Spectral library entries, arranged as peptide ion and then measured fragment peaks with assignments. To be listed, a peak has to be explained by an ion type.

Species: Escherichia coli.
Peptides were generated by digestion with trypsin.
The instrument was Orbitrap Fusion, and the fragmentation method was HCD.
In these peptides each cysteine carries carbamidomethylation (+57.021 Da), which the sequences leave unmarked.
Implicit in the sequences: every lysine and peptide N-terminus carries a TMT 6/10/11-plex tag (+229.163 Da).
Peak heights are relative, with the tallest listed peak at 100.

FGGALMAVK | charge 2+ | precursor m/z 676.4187
120.081: 8 immonium F, 349.250: 25 a1, 376.281: 100 y1, 377.244: 43 b1,
434.265: 12 b2, 463.292: 5 a3, 475.350: 38 y2, 491.287: 20 b3,
534.329: 25 a4, 546.387: 35 y3, 562.324: 51 b4, 667.413: 9 prec-H2O++,
778.451: 8 a6, 790.511: 21 y5, 806.448: 63 b6, 849.492: 6 a7,
861.546: 9 y6, 877.485: 59 b7, 918.568: 11 y7, 975.591: 48 y8,
976.554: 38 b8
ID confidence: 99%